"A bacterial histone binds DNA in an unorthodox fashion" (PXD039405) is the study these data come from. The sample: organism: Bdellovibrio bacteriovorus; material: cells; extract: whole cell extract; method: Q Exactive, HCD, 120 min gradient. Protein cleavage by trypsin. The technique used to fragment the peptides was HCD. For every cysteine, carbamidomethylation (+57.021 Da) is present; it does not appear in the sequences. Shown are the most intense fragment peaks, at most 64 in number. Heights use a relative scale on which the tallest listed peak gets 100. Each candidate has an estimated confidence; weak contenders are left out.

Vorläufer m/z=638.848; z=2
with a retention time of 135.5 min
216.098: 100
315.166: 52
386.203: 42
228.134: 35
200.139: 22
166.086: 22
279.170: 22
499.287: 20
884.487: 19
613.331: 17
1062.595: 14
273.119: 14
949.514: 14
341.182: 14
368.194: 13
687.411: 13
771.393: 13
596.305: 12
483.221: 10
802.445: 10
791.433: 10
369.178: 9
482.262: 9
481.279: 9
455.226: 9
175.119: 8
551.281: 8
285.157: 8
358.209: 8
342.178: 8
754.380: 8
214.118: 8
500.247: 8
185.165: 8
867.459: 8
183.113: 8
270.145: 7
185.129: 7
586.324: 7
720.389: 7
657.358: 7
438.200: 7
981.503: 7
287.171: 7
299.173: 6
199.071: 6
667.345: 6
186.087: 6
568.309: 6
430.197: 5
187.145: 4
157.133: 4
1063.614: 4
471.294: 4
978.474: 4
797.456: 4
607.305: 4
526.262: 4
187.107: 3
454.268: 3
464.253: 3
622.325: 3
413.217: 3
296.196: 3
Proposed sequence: TNVALSANLNLF - almost certain, 99%
Modified residues: none | Explained intensity: 68% | Backbone bonds with an ion: 10 of 11 | Organism: Bdellovibrio bacteriovorus
Peak identities:
216.098: 100 <b2>
315.166: 52 <b3>
386.203: 42 <b4>
228.134: 35 <NL internal>
200.139: 22 <NL-CO internal>
166.086: 22 <y1>
279.170: 22 <y2>
499.287: 20 <b5>
884.487: 19 <b9>
613.331: 17 <unassigned>
1062.595: 14 <unassigned>
273.119: 14 <SAN internal>
949.514: 14 <unassigned>
341.182: 14 <unassigned>
368.194: 13 <b4-H2O>
687.411: 13 <unassigned>
771.393: 13 <b8>
596.305: 12 <unassigned>
483.221: 10 <unassigned>
802.445: 10 <unassigned>
791.433: 10 <unassigned>
369.178: 9 <b4-NH3>
482.262: 9 <b5-NH3>
481.279: 9 <b5-H2O>
455.226: 9 <unassigned>
175.119: 8 <unassigned>
551.281: 8 <unassigned>
285.157: 8 <NVA internal>
358.209: 8 <a4>
342.178: 8 <NLN internal>
754.380: 8 <unassigned>
214.118: 8 <NV internal>
500.247: 8 <unassigned>
185.165: 8 <unassigned>
867.459: 8 <b9-NH3>
183.113: 8 <unassigned>
270.145: 7 <unassigned>
185.129: 7 <AL internal>
586.324: 7 <b6>
720.389: 7 <unassigned>
657.358: 7 <b7>
438.200: 7 <unassigned>
981.503: 7 <b10-NH3>
287.171: 7 <a3>
299.173: 6 <ANL internal>
199.071: 6 <b2-NH3>
667.345: 6 <unassigned>
186.087: 6 <AN internal>
568.309: 6 <b6-H2O>
430.197: 5 <unassigned>
187.145: 4 <unassigned>
157.133: 4 <AL-CO internal>
1063.614: 4 <unassigned>
471.294: 4 <a5>
978.474: 4 <unassigned>
797.456: 4 <unassigned>
607.305: 4 <unassigned>
526.262: 4 <unassigned>
187.107: 3 <unassigned>
454.268: 3 <unassigned>
464.253: 3 <unassigned>
622.325: 3 <unassigned>
413.217: 3 <ANLN internal>
296.196: 3 <unassigned>
Probable second peptide in the scan: IVVDTNVILFDSQAILR (3+), giving y1 175.119, y6 687.411, y7 802.445, y8 949.514, y9 1062.595